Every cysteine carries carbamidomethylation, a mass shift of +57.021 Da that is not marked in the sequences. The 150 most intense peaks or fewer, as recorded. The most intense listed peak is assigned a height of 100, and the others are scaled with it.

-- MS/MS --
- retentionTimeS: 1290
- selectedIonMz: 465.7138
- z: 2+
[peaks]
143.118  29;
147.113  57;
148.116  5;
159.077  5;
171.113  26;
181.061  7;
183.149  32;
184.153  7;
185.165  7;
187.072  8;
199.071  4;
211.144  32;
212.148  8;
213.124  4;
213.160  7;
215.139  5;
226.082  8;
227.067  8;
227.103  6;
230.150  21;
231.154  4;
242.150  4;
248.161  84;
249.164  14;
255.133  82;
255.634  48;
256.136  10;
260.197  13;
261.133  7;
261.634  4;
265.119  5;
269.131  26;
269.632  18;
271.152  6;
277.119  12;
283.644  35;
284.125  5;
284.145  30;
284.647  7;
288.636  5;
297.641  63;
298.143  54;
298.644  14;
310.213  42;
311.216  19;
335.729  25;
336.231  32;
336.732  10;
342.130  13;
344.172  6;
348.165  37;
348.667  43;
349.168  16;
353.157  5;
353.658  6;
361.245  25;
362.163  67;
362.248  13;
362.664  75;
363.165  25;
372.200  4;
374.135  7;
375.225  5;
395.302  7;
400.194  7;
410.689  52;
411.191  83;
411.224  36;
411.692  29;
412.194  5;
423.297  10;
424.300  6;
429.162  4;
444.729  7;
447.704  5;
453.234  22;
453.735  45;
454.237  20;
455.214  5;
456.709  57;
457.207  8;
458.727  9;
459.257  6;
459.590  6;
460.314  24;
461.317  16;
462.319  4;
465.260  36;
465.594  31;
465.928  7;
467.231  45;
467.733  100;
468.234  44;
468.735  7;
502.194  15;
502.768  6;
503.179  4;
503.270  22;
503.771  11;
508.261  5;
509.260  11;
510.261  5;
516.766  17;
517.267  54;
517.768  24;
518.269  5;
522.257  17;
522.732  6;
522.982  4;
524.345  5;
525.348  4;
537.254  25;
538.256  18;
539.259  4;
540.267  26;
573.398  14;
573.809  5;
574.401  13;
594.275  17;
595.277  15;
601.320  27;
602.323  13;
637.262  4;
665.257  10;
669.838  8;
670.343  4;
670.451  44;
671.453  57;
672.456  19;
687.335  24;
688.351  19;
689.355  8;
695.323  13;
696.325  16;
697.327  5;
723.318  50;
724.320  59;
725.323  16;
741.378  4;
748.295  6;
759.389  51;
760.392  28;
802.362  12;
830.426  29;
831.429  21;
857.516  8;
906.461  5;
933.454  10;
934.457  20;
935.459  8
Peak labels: y1 +K (147.113), y2 +T (248.161), y3 +Y (411.224), y4 +E (540.267), y5 +F (687.335), y5^2 (344.172), y6 +D (802.362), y2-H2O (230.150), y4-H2O (522.257), b2-H2O (226.082), b2-NH3 (227.067), b3-NH3 (374.135), b4-H2O (502.194), b4-NH3 (503.179), b5-H2O (665.257), prec-H2O^2 (456.709), y1 13C (148.116), y2-H2O 13C (231.154), y2 13C (249.164), prec-H2O^2 13C (457.207)
Best hit: QDFEYTK (0.99)
Molecular formula: C42H59N9O15
Monoisotopic mass: 929.4131 Da
Explained intensity: 14%
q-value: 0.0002
Precursor neutral mass: 929.413 Da
Probably mixed in: GGREHGEPLVITK (3+), giving b3 (271.152), y3 (361.245), b4 (400.194), y4 (460.314), b5 (537.254), y5 (573.398), b6 (594.275), y6 (670.451), b7 (723.318), b9 (933.454)

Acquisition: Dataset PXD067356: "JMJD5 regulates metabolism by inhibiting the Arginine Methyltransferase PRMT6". The study covers Homo sapiens and Mus musculus. The sample: genotype: JMJD5 catalytically dead mutant. The peptides come from proteins digested with trypsin. Fragment spectra were generated by HCD and measured on Orbitrap Fusion Lumos.